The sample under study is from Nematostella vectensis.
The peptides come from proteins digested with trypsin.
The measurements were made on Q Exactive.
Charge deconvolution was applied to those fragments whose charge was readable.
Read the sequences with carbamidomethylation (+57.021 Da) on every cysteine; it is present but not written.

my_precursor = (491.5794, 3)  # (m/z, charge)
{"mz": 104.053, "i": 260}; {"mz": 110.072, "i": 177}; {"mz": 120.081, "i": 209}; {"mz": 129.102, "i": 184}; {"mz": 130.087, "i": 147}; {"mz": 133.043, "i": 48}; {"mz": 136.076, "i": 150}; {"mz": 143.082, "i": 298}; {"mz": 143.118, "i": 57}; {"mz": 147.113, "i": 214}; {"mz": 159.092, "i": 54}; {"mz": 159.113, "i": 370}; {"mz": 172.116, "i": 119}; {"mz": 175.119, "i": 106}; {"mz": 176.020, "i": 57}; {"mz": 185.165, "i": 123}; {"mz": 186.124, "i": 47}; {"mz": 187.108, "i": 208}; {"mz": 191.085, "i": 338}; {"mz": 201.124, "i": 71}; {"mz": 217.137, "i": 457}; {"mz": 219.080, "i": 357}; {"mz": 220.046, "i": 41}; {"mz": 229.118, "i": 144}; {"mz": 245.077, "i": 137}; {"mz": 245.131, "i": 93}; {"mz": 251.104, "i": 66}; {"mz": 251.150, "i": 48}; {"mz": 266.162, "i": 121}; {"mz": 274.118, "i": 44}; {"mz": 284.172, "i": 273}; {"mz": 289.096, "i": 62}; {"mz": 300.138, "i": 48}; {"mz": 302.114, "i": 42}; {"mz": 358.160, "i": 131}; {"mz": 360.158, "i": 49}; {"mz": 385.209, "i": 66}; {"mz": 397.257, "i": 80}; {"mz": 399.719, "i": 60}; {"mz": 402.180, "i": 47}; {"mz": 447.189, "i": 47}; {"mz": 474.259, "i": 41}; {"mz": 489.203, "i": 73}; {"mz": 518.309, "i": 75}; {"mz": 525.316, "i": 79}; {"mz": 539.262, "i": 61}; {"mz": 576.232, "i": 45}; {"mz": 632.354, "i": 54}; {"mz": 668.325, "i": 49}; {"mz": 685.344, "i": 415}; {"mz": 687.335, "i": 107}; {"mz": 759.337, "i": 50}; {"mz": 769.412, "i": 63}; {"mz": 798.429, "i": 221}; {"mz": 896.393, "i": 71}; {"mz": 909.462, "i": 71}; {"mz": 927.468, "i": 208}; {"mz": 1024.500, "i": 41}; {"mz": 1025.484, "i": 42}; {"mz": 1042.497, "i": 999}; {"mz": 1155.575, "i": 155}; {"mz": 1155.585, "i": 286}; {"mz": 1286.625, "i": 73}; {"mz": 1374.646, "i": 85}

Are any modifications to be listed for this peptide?
No reportable modification.

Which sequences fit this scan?
VSMIDEICQLHK 99%

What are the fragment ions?
ion	m/z
y1	147.11
y2	284.17
y3	397.26
y4	525.32
y5	685.34
y6	798.43
y6²⁺	399.72
y7	927.47
y8	1042.50
y9	1155.59
y10	1286.63
y11²⁺	687.34
b2	187.11
y1-H2O	129.10
y1-NH3	130.09
y2-H2O	266.16
y5-NH3	668.33
y7-H2O	909.46
y8-H2O	1024.50
y8-NH3	1025.48
b3-H2O	300.14
a2	159.11
int SM-CO	191.09
int ID-CO	201.12
int MI-CO	217.14
int SM	219.08
int ID	229.12
int DE	245.08
int MI	245.13
int LH	251.15
int CQ	289.10
int IDE	358.16
int MID	360.16
int ICQ	402.18
int SMID	447.19
int MIDE	489.20
immonium M	104.05
immonium H	110.07
immonium C(cam)	133.04

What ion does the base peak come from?
Ion: y8. m/z: 1042.497. Corresponds to the last 8 residues (DEICQLHK), charge 1+.

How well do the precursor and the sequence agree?
Calculated m/z 491.5794 implies an error of 0.0 ppm.

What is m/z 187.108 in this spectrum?
m/z 187.108 is b2: the first 2 residues (VS), charge 1+.

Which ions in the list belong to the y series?
y1, y2, y3, y4, y5, y6, y7, y8, y9, y10 and y11.